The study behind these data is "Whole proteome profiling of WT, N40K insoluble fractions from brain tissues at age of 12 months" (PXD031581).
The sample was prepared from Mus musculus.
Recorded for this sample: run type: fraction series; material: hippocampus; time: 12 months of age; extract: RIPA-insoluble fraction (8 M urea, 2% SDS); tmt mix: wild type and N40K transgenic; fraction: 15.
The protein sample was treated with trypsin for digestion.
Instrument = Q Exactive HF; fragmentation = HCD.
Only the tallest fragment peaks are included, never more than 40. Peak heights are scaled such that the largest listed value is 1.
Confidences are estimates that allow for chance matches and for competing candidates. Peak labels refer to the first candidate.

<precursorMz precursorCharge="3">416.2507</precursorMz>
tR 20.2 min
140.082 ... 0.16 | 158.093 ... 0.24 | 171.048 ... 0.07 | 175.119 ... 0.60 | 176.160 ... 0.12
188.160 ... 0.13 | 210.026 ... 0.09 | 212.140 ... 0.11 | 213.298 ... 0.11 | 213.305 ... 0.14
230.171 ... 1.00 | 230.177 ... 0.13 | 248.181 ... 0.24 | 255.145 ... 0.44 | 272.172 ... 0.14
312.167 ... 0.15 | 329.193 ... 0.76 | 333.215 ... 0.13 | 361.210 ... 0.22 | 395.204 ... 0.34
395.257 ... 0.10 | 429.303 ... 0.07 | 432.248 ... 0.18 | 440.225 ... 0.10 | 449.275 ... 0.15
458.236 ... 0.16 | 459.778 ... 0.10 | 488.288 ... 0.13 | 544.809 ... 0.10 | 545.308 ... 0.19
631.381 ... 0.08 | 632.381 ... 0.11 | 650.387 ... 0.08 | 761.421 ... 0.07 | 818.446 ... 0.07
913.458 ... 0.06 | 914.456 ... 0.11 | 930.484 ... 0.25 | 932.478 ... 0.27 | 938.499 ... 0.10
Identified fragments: 175.119 [y1]; 272.172 [y2]; 329.193 [y3]; 458.236 [y4]; 361.210 [b1]; 432.248 [b2]; 395.257 [b3++]; 459.778 [b4++]; 488.288 [b5++]; 158.093 [y1-NH3]; 255.145 [y2-NH3]; 312.167 [y3-NH3]; 440.225 [y4-H2O]; 333.215 [a1]; 429.303 [internal AK[TMT6plex]]; 230.171 [whole tag]
Candidate: [TMT6plex]-MAK[TMT6plex]EGPR, 99%
Formula: C48[13C]8H97N13[15N]2O14S; Monoisotopic mass: 1245.7269 Da; Matched intensity: 58%; Cleavages seen: 6 of 6; Organism: Mus musculus; Measured neutral mass: 1245.730 Da